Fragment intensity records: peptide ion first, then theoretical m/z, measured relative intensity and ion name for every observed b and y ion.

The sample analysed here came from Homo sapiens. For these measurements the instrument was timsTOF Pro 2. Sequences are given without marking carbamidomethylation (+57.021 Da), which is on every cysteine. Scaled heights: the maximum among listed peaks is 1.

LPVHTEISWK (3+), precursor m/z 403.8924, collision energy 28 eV
333.1921   0.589 "y_2"
420.2242   0.750 "y_3"
447.2714   0.344 "b_4"
450.7323   0.617 "y_7 2+"
500.2665   1.000 "y_8 2+"
548.7929   0.978 "y_9 2+"
763.3985   0.750 "y_6"
900.4574   0.700 "y_7"
999.5258   0.550 "y_8"

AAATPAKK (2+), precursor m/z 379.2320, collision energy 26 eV
275.2078   0.343 "y_2"
315.1663   0.429 "b_4"
443.2976   1.000 "y_4"
544.3453   0.625 "y_5"
615.3824   0.292 "y_6"
686.4196   0.635 "y_7"

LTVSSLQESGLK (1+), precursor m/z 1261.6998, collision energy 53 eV
404.2504   0.317 "y_4"
533.2930   1.000 "y_5"
661.3515   0.650 "y_6"
858.4567   0.378 "b_8"
948.4996   0.739 "y_9"

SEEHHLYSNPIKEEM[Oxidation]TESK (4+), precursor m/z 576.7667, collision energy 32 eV
367.1668   0.590 "b_6 2+"
492.2145   0.536 "b_8 2+"
499.2290   0.168 "y_8 2+"
549.2360   1.000 "b_9 2+"
555.7710   0.297 "y_9 2+"
597.7623   0.597 "b_10 2+"
620.2423   0.210 "b_5"
733.3264   0.419 "b_6"
847.3945   0.552 "b_14 2+"
869.3557   0.310 "y_7"
896.3897   0.155 "b_7"
983.4218   0.277 "b_8"
997.4507   0.403 "y_8"
1097.4647   0.429 "b_9"

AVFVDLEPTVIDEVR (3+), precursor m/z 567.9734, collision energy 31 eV
274.1874   0.430 "y_2"
318.1812   0.385 "b_3"
403.2299   0.582 "y_3"
417.2496   0.173 "b_4"
464.7585   0.496 "y_8 2+"
518.2569   0.693 "y_4"
529.2798   0.221 "y_9 2+"
532.2766   0.268 "b_5"
631.3409   1.000 "y_5"
643.3353   0.226 "y_11 2+"
645.3607   0.178 "b_6"
692.8696   0.099 "y_12 2+"
730.4094   0.176 "y_6"
774.4033   0.285 "b_7"
831.4570   0.545 "y_7"
928.5098   0.410 "y_8"
972.5037   0.223 "b_9"
1057.5524   0.135 "y_9"
1071.5721   0.163 "b_10"
1170.6365   0.064 "y_10"
1285.6635   0.098 "y_11"